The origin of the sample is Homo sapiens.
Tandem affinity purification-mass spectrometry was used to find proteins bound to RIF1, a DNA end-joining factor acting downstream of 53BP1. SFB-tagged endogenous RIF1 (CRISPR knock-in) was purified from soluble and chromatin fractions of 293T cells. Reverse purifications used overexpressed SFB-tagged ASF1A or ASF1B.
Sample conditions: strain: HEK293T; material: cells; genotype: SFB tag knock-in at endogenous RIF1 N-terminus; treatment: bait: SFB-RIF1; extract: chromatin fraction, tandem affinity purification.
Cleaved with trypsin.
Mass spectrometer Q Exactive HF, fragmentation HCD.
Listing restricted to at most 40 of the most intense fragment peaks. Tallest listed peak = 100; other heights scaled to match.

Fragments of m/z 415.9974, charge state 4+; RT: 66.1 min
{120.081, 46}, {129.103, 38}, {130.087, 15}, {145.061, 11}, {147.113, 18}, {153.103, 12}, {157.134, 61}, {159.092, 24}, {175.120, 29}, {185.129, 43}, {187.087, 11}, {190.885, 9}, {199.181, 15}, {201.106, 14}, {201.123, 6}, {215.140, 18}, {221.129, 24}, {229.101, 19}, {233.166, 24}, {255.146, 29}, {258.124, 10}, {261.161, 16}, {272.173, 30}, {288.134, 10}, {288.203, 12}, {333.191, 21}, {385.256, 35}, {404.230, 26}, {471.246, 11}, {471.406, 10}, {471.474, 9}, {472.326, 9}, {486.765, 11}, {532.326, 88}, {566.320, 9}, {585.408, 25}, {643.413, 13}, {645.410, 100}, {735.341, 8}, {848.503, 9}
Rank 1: SGAPMIKKIAFIAWK (good)
Mods: none; Elemental formula: C80H129N19O17S; Precursor error: +4.2 ppm; Backbone bonds with an ion: 5 of 14; From protein: Telomere-associated protein RIF1 (RIF1, Q5UIP0); Position in protein: 284-298; Residues whose order the peaks leave open: S1-G2, A3-K8, I9-I12
What each peak is: imm(F) at 120.081 | y1-H2O at 129.103 | y1-NH3 at 130.087 | b2 at 145.061 | y1 at 147.113 | imm(W) at 159.092 | y2 at 333.191 | y3 at 404.230 | y7 at 848.503